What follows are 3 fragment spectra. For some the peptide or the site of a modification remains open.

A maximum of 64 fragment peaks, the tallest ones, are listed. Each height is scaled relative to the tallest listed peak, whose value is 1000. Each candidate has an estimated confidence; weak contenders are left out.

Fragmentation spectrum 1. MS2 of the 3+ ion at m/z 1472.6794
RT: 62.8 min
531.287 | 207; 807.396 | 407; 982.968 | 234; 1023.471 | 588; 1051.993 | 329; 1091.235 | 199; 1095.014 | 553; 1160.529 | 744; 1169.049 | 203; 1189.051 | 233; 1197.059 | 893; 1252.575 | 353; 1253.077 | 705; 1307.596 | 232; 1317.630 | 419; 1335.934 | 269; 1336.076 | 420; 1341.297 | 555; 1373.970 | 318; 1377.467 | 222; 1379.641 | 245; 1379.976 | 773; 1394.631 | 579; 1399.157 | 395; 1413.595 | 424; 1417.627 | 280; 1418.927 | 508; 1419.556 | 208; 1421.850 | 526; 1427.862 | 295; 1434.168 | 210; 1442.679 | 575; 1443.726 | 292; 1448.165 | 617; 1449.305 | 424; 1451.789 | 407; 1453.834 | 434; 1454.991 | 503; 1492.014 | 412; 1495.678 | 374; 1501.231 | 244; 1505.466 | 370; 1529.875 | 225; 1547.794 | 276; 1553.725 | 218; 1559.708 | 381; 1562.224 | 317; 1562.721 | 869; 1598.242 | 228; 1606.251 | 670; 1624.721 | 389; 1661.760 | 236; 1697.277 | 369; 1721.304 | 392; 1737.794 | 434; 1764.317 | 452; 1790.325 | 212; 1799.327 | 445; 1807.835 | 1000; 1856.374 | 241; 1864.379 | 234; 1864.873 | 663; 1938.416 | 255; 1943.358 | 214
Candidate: YDDFFLSSTQAQQSYLQGFSHNILETSFHSEFEEINR at M+1
Conf.: 0.90
Mods: none
Annotation:
531.287 | 207 = y4; 807.396 | 407 = y6; 982.968 | 234 = y16²⁺; 1023.471 | 588 = y8; 1051.993 | 329 = ?; 1091.235 | 199 = ?; 1095.014 | 553 = y18²⁺; 1160.529 | 744 = y9; 1169.049 | 203 = ?; 1189.051 | 233 = ?; 1197.059 | 893 = y20²⁺; 1252.575 | 353 = y21-NH3²⁺; 1253.077 | 705 = y21-NH3²⁺+i; 1307.596 | 232 = y10; 1317.630 | 419 = y22²⁺; 1335.934 | 269 = ?; 1336.076 | 420 = ?; 1341.297 | 555 = y34³⁺; 1373.970 | 318 = ?; 1377.467 | 222 = ?; 1379.641 | 245 = y35³⁺; 1379.976 | 773 = y35³⁺+i; 1394.631 | 579 = y11; 1399.157 | 395 = y23²⁺; 1413.595 | 424 = ?; 1417.627 | 280 = ?; 1418.927 | 508 = ?; 1419.556 | 208 = ?; 1421.850 | 526 = ?; 1427.862 | 295 = ?; 1434.168 | 210 = y24-NH3²⁺; 1442.679 | 575 = y24²⁺; 1443.726 | 292 = ?; 1448.165 | 617 = ?; 1449.305 | 424 = ?; 1451.789 | 407 = ?; 1453.834 | 434 = ?; 1454.991 | 503 = ?; 1492.014 | 412 = ?; 1495.678 | 374 = y12; 1501.231 | 244 = ?; 1505.466 | 370 = ?; 1529.875 | 225 = ?; 1547.794 | 276 = ?; 1553.725 | 218 = ?; 1559.708 | 381 = ?; 1562.224 | 317 = y26-NH3²⁺; 1562.721 | 869 = y26-NH3²⁺+i; 1598.242 | 228 = ?; 1606.251 | 670 = y27²⁺; 1624.721 | 389 = y13; 1661.760 | 236 = y28-NH3²⁺; 1697.277 | 369 = ?; 1721.304 | 392 = ?; 1737.794 | 434 = y14; 1764.317 | 452 = y30²⁺; 1790.325 | 212 = ?; 1799.327 | 445 = y31-NH3²⁺; 1807.835 | 1000 = y31²⁺; 1856.374 | 241 = ?; 1864.379 | 234 = y32²⁺; 1864.873 | 663 = y32²⁺+i; 1938.416 | 255 = ?; 1943.358 | 214 = ?

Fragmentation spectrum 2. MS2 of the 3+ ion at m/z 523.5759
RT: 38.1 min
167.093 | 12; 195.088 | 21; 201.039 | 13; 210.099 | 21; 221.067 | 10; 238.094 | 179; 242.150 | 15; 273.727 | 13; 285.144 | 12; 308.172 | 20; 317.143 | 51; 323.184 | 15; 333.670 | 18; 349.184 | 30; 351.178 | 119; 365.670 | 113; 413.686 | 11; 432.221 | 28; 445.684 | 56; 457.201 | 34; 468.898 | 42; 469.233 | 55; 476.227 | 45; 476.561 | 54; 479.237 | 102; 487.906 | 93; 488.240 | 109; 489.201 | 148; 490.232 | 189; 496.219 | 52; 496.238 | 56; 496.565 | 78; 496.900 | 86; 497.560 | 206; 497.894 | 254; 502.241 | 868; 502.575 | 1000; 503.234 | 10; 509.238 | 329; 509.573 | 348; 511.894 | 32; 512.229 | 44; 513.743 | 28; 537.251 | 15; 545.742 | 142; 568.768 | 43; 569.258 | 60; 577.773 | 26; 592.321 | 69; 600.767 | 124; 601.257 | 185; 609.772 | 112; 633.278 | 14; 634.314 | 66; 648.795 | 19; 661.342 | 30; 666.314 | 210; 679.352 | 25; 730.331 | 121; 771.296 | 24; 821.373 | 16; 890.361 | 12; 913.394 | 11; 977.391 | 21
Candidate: [+43.0058]-GHLQISC[+57.0215]PHM[+15.9949]SSR
Conf.: 0.80
Annotation:
167.093 | 12 = ?; 195.088 | 21 = ?; 201.039 | 13 = ?; 210.099 | 21 = a2; 221.067 | 10 = ?; 238.094 | 179 = b2; 242.150 | 15 = ?; 273.727 | 13 = ?; 285.144 | 12 = y5-CH4SO²⁺; 308.172 | 20 = ?; 317.143 | 51 = y5²⁺; 323.184 | 15 = a3; 333.670 | 18 = y6-CH4SO²⁺; 349.184 | 30 = y3; 351.178 | 119 = b3; 365.670 | 113 = y6²⁺; 413.686 | 11 = y7-CH4SO²⁺; 432.221 | 28 = y4-CH4SO; 445.684 | 56 = y7²⁺; 457.201 | 34 = y8-CH4SO²⁺; 468.898 | 42 = ?; 469.233 | 55 = ?; 476.227 | 45 = ?; 476.561 | 54 = ?; 479.237 | 102 = b4; 487.906 | 93 = ?; 488.240 | 109 = ?; 489.201 | 148 = y8²⁺; 490.232 | 189 = y12³⁺; 496.219 | 52 = y4; 496.238 | 56 = ?; 496.565 | 78 = ?; 496.900 | 86 = ?; 497.560 | 206 = ?; 497.894 | 254 = ?; 502.241 | 868 = prec-CH4SO³⁺; 502.575 | 1000 = prec-CH4SO³⁺+i; 503.234 | 10 = ?; 509.238 | 329 = ?; 509.573 | 348 = ?; 511.894 | 32 = ?; 512.229 | 44 = ?; 513.743 | 28 = y9-CH4SO²⁺; 537.251 | 15 = b9²⁺; 545.742 | 142 = y9²⁺; 568.768 | 43 = ?; 569.258 | 60 = ?; 577.773 | 26 = y10-CH4SO²⁺; 592.321 | 69 = b5; 600.767 | 124 = y10-H2O²⁺; 601.257 | 185 = y10-NH3²⁺; 609.772 | 112 = y10²⁺; 633.278 | 14 = y5; 634.314 | 66 = y11-CH4SO²⁺; 648.795 | 19 = ?; 661.342 | 30 = b6-H2O; 666.314 | 210 = y11²⁺; 679.352 | 25 = b6; 730.331 | 121 = y6; 771.296 | 24 = ?; 821.373 | 16 = b7-H2O; 890.361 | 12 = y7; 913.394 | 11 = y8-CH4SO; 977.391 | 21 = y8

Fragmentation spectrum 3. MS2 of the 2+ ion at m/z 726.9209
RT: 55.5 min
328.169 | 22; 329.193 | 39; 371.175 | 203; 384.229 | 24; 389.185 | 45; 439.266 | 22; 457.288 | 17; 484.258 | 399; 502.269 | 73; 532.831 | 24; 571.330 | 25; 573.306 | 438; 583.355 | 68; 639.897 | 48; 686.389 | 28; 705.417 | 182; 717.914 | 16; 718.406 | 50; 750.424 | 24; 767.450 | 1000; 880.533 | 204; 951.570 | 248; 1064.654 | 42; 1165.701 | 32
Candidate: [+43.0058]-MITLAIPVNKPGR
Conf.: 0.90
Mods: carbamylation on the N-terminus; Mass error: -0.7 ppm
Annotation:
328.169 | 22 = ?; 329.193 | 39 = y3; 371.175 | 203 = b3-H2O; 384.229 | 24 = y7²⁺; 389.185 | 45 = b3; 439.266 | 22 = internal PVNK; 457.288 | 17 = y4; 484.258 | 399 = b4-H2O; 502.269 | 73 = b4; 532.831 | 24 = y10²⁺; 571.330 | 25 = y5; 573.306 | 438 = b5; 583.355 | 68 = y11²⁺; 639.897 | 48 = y12²⁺; 686.389 | 28 = b6; 705.417 | 182 = ?; 717.914 | 16 = prec-H2O²⁺; 718.406 | 50 = prec-NH3²⁺; 750.424 | 24 = y7-NH3; 767.450 | 1000 = y7; 880.533 | 204 = y8; 951.570 | 248 = y9; 1064.654 | 42 = y10; 1165.701 | 32 = y11

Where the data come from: Peptides were produced with trypsin as the protease. Instrument: LTQ Orbitrap; fragmentation: CID.